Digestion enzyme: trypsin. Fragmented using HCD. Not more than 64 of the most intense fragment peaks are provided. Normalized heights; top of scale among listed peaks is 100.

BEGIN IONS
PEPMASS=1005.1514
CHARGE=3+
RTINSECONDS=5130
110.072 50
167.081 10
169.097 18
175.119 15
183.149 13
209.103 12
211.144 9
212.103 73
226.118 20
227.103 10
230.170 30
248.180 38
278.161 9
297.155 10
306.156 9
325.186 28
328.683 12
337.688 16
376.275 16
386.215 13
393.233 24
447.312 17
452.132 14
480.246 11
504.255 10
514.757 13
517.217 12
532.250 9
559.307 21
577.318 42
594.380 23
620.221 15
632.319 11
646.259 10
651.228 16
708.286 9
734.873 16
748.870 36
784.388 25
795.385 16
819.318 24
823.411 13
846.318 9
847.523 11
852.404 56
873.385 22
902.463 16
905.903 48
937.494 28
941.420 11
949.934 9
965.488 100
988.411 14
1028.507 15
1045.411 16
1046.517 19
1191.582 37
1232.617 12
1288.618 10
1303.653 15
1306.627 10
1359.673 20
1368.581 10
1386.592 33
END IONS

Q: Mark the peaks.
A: 175.119 (y1 +R), 517.217 (y3 +Y(+79.97)V), 646.259 (y4 +E), 873.385 (y6 +NL), 988.411 (y7 +D), 1386.592 (y11), 393.233 (b1 +(+229.16)-Y), 577.318 (b3 +PS), 902.463 (b6 +PPM), 1046.517 (b8 +GS), 1232.617 (b10 +VS), 1303.653 (b11 +A), 1368.581 (y11-H2O), 559.307 (b3-H2O), 1028.507 (b8-H2O), 325.186 (internal-PNL), 230.170 (cleaved tag)

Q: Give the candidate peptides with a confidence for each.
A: (+229.16)-YPSPPMGSVSAPNLPTAEDNLEY(+79.97)VR 0.99

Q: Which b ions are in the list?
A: b1, b3, b6, b8, b10 and b11.

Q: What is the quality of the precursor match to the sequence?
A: Against the calculated m/z of 1005.1454, the error is +6.0 ppm.

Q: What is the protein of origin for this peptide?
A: Crk-like protein (CRKL, P46109), residues 105 to 129.

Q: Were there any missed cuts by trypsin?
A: Missed cleavages: none.